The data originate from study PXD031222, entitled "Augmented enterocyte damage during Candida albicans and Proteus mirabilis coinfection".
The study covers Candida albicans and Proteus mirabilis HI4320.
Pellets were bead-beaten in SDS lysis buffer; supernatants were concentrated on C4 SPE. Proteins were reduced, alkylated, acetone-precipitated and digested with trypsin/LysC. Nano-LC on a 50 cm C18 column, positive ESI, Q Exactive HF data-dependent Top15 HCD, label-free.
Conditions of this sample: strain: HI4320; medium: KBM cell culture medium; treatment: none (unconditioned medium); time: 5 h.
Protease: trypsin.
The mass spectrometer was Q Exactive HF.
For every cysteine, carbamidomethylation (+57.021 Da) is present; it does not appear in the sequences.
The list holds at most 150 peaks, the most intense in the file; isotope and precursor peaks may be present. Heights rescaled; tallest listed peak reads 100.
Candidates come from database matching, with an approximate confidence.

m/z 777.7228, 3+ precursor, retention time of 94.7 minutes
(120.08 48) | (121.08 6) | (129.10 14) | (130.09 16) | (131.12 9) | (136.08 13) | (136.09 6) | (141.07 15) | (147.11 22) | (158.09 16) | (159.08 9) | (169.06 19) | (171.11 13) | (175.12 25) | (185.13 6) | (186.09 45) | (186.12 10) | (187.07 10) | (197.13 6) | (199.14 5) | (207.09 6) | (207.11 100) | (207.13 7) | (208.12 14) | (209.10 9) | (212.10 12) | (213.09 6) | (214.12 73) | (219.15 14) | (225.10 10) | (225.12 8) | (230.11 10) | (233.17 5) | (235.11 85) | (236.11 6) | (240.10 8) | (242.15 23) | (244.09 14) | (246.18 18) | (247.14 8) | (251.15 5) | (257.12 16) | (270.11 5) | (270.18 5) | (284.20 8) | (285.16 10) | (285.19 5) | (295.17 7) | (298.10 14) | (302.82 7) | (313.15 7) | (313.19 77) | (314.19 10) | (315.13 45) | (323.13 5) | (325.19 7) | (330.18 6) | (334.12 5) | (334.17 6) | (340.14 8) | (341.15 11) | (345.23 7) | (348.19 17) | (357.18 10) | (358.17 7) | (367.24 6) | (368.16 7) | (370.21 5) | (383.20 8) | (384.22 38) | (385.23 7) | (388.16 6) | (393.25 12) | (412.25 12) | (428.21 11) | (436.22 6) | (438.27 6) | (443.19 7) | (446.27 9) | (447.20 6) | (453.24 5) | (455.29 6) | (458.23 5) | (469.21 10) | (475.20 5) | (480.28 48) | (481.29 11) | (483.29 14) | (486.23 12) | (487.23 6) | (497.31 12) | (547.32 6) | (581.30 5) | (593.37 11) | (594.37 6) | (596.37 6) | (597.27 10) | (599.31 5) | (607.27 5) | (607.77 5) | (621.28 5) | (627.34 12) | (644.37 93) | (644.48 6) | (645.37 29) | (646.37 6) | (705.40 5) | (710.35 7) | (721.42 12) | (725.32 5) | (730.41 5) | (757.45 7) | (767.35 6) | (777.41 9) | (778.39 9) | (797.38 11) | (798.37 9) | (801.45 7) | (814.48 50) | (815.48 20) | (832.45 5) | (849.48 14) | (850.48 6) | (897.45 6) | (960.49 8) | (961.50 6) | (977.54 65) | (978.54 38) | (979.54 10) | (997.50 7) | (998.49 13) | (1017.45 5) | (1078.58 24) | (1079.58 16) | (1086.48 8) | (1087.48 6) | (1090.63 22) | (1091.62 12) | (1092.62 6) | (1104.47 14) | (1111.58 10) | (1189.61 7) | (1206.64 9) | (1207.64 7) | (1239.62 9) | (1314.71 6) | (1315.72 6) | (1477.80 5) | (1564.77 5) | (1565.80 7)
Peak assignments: 175.12 is y(1), 345.23 is y(3), 446.27 is y(4), 547.32 is y(5), 644.37 is y(6), 757.45 is y(7), 814.48 is y(8), 977.54 is y(9), 1090.63 is y(10), 1314.71 is y(12), 1477.80 is y(13), 186.09 is b(2), 315.13 is b(3), 428.21 is b(4), 767.35 is b(7), 1017.45 is b(9), 1104.47 is b(10), 621.28 is b(11)^2+, 627.34 is y(6)-17, 169.06 is b(2)-17, 298.10 is b(3)-17, 1086.48 is b(10)-18, 158.09 is a(2), 334.17 is int LYG, 340.14 is int MAH, 357.18 is int NEL, 388.16 is int HSY, 136.08 is imm(Y), 645.37 is y(6) isotope, 646.37 is y(6) 2nd isotope, 815.48 is y(8) isotope, 978.54 is y(9) isotope, 979.54 is y(9) 2nd isotope, 1087.48 is b(10)-18 isotope, 1315.72 is y(12) isotope
Match: ANELMAHSYSHLYGIPTTGLR
Reliability: 0.99
PTMs: none; Monoisotopic mass: 2330.1478 Da; Cleavages seen: 16 of 20; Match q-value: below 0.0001
Likely co-fragmented peptide: SFIQTQQQISFVK, 2+, precursor 777.42. Ions: 147.11 is y(1), 235.11 is b(2), 246.18 is y(2), 348.19 is b(3), 393.25 is y(3), 480.28 is y(4), 593.37 is y(5), 721.42 is y(6), 849.48 is y(7), 1078.58 is y(9), 1206.64 is y(10)